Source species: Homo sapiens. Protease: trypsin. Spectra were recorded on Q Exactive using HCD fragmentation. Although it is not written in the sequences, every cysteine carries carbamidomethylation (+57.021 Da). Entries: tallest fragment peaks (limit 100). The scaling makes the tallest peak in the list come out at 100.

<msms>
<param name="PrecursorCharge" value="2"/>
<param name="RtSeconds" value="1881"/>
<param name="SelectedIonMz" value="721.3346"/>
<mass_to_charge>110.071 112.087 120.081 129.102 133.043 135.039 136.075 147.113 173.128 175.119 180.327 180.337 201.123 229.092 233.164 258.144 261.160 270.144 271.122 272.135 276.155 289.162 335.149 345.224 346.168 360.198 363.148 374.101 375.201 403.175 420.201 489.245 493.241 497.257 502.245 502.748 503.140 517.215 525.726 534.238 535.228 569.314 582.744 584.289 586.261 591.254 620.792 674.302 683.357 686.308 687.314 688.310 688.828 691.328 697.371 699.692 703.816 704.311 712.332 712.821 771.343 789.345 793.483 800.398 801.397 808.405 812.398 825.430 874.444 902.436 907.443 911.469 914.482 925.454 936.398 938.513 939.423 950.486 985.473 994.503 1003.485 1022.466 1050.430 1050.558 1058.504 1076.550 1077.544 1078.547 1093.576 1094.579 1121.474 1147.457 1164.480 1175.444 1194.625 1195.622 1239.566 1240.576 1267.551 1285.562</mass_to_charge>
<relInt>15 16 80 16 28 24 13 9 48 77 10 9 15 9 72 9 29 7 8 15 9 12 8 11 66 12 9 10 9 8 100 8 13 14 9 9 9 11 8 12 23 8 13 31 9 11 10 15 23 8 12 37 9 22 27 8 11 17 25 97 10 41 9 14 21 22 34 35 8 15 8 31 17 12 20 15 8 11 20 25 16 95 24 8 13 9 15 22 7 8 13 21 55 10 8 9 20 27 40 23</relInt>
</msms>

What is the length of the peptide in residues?
Residue count: 11.

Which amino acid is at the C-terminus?
The residue is arginine (R).

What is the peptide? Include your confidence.
FLNNFDRDMNR [0.99]

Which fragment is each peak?
* 175.119 = y(1)
* 289.162 = y(2)
* 420.201 = y(3)
* 535.228 = y(4)
* 691.328 = y(5)
* 346.168 = y(5) 2+
* 534.238 = y(8) 2+
* 591.254 = y(9) 2+
* 261.160 = b(2)
* 375.201 = b(3)
* 489.245 = b(4)
* 907.443 = b(7)
* 1022.466 = b(8)
* 1267.551 = b(10)
* 272.135 = y(2)-NH3
* 403.175 = y(3)-NH3
* 517.215 = y(4)-H2O
* 674.302 = y(5)-NH3
* 936.398 = y(7)-NH3
* 525.726 = y(8)-NH3 2+
* 1164.480 = y(9)-NH3
* 582.744 = y(9)-NH3 2+
* 233.164 = a(2)
* 712.332 = parent-H2O 2+
* 712.821 = parent-NH3 2+
* 229.092 = int. NN
* 112.087 = Imm-R-NH3
* 120.081 = Imm-F